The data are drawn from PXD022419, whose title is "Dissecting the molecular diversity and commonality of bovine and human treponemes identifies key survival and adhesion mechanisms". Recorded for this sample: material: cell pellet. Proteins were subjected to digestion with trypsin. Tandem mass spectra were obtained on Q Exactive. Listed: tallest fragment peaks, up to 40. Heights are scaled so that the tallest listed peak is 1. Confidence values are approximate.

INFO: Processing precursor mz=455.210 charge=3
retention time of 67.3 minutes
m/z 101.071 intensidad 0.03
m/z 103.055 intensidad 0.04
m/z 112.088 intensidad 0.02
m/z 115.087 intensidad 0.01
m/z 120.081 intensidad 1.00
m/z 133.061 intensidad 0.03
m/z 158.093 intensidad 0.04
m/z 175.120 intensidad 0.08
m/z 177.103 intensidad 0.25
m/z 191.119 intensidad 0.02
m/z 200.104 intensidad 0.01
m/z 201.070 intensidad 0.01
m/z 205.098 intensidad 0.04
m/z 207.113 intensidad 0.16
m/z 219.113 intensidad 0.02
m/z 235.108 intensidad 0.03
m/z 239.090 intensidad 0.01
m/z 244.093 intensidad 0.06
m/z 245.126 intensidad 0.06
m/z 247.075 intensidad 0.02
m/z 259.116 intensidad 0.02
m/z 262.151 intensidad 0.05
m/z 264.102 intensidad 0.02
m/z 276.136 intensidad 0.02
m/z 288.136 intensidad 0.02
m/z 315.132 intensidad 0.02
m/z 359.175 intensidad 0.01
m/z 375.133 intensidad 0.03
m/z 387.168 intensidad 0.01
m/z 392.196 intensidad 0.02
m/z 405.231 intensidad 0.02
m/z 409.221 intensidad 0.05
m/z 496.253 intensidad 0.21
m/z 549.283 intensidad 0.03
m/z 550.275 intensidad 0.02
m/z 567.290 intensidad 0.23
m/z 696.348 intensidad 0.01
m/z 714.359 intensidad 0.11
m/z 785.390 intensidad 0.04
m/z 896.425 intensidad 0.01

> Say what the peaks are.
101.071 [imm(Q)]; 112.088 [imm(R-NH3)]; 120.081 [imm(F)]; 158.093 [y1-NH3]; 175.120 [y1]; 177.103 [a2]; 191.119 [int. AF-CO]; 200.104 [int. QA]; 205.098 [b2]; 207.113 [int. SF-CO]; 219.113 [int. AF]; 235.108 [int. SF]; 244.093 [int. DQ]; 245.126 [y2-NH3]; 247.075 [int. MD]; 262.151 [y2]; 315.132 [int. DQA]; 375.133 [int. MDQ]; 392.196 [y3-NH3]; 409.221 [y3]; 496.253 [y4]; 549.283 [y5-H2O]; 567.290 [y5]; 696.348 [y6-H2O]; 714.359 [y6]; 785.390 [y7]; 896.425 [y8-NH3]

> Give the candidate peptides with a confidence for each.
* GFMDQAFASFSR | 99%

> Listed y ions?
y1, y2, y3, y4, y5, y6 and y7.